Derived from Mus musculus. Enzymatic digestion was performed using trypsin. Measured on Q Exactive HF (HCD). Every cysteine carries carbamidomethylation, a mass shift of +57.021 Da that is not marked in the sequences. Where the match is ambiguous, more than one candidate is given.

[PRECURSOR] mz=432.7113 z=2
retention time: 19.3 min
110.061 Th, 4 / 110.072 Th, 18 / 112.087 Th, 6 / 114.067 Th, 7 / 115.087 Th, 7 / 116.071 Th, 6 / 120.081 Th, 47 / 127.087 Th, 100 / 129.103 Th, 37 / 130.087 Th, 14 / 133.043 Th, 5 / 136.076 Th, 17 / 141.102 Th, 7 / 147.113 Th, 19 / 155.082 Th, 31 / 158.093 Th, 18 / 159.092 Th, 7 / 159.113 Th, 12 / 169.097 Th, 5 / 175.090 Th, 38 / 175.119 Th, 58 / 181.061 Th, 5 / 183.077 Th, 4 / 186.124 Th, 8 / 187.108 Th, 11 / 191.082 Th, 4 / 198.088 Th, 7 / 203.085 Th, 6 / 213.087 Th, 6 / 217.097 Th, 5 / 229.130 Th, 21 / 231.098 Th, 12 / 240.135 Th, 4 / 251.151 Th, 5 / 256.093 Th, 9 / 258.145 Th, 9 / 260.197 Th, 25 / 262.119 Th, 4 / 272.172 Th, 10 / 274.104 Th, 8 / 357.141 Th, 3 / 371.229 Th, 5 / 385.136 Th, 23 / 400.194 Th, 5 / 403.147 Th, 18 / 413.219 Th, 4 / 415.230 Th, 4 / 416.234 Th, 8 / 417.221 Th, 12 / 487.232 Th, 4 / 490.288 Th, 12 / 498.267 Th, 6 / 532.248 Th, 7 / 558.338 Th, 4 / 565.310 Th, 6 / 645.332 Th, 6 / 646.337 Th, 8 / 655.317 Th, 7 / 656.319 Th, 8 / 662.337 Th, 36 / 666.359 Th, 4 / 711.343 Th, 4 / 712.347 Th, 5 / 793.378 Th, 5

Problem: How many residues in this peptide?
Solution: 8 residues.

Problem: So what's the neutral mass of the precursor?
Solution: Take the m/z, subtract 1.00728, multiply what remains by 2, and you get 863.408 Da.

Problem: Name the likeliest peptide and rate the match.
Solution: AMGDTEIK
Certainty: 99%

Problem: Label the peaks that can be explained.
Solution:
147.11,y1+
260.20,y2+
490.29,y4+
662.34,y6+
793.38,y7+
203.09,b2+
129.10,y1-H2O+
130.09,y1-NH3+
371.23,y3-H2O+
175.09,a2+

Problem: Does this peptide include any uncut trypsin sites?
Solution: No missed cleavages.